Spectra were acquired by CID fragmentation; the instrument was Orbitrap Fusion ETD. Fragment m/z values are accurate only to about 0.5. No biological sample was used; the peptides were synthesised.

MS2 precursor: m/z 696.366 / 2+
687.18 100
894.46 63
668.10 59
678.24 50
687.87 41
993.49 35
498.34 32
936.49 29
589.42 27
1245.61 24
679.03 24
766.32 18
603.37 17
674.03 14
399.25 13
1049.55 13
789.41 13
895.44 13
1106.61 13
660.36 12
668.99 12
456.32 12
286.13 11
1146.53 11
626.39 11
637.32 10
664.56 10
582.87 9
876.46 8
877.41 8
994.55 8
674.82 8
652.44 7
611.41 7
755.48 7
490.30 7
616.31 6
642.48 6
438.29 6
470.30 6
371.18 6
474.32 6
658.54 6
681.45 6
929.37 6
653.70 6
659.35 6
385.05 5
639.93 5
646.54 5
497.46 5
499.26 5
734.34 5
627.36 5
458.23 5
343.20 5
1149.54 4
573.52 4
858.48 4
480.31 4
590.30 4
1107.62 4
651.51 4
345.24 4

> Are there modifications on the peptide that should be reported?
No, none.

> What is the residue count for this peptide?
It contains 12 residues.

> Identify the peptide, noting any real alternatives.
1. VDKLFEAVEEGR	secure, 99%

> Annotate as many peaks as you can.
b_4-H2O at 438.29 | b_4 at 456.32 | y_4 at 490.30 | y_5 at 589.42 | y_5 13C at 590.30 | b_5 at 603.37 | y_6-H2O at 642.48 | y_6 at 660.36 | prec-H2O²⁺ at 687.18 | y_7 at 789.41 | y_8 at 936.49 | y_9 at 1049.55

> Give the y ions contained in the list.
y4, y5, y6, y7, y8 and y9.

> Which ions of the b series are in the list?
b4 and b5.